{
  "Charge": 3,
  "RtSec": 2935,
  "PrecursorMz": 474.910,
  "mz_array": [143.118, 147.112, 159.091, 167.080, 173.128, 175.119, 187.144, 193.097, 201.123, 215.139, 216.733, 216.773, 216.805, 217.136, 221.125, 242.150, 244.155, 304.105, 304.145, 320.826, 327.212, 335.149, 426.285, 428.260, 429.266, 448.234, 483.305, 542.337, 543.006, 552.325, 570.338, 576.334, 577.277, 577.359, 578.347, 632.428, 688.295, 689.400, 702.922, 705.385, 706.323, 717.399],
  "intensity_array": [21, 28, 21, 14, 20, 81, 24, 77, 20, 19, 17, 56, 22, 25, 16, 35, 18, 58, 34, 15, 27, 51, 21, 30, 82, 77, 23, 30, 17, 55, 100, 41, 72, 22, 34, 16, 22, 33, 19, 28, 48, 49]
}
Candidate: RGIVGSFEELC[+57.0215]R
Chance of being right: 0.99
Could also be: nothing close
Molecular formula: C60H99N19O19S
Calculated mass: 1421.7085 Da
Intensity explained: 40%
Cleavages seen: 9 of 11
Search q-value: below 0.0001
Protein's organism: Bos taurus
Neutral mass: 1421.708 Da
Stretches of unproven order: R1-I3
Fragment assignments: y1 (175.119), b3 (327.212), y2 (335.149), b4 (426.285), y3 (448.234), b5 (483.305), b6-H2O (552.325), b6 (570.338), y4 (577.277), y5 (706.323), b7 (717.399)

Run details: Sampled organism(s): Bos taurus. Frozen pituitary tissue was bead-homogenised and the protein extracted, then digested with the PreOmics iST kit. Label-free LC-MS/MS used an M-Class UPLC coupled to a Q Exactive HF-X in random order. Proteins were quantified with MaxQuant. Recorded for this sample: material: anterior pituitary; time: 21 weeks of age. Cleaved with trypsin. MS2 fragmentation method: HCD.